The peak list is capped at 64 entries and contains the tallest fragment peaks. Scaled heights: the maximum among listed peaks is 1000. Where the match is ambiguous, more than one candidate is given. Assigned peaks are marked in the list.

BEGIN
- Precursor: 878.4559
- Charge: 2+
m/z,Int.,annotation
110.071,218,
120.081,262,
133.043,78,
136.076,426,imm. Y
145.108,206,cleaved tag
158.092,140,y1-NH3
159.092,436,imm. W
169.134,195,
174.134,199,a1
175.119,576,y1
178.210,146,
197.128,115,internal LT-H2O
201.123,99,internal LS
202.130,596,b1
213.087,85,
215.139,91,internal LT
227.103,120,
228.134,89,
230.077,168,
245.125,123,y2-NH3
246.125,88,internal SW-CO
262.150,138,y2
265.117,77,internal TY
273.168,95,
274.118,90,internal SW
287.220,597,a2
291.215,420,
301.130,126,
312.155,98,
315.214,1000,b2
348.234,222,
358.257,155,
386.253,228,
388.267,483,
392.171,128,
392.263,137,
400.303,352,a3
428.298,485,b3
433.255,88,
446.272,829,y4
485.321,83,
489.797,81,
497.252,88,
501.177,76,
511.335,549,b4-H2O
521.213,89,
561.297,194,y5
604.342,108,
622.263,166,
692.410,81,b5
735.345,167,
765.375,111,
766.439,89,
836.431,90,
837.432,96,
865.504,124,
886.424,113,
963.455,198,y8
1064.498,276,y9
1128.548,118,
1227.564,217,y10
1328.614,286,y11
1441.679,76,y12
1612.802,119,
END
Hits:
- (itraq4)-GLLTYTSWEDALSR: 0.99
Formula: C76[13C]3H122N19[15N]O25 | Calculated mass: 1754.8961 Da | Matched intensity: 62% | Cleavages seen: 10 of 13 | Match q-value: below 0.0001 | From protein: NADH-ubiquinone oxidoreductase 75 kDa subunit, mitochondrial (Ndufs1, Q91VD9) | Position in protein: 312-325 | Species: Mus musculus | Order not fixed by the main ion series: S7-E9, A11-L12

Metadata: This one is from Mus musculus. The sample: material: sperm; itraq mix: Cmtm4 knockout and wild type. Digestion enzyme: trypsin. Instrument: Q Exactive.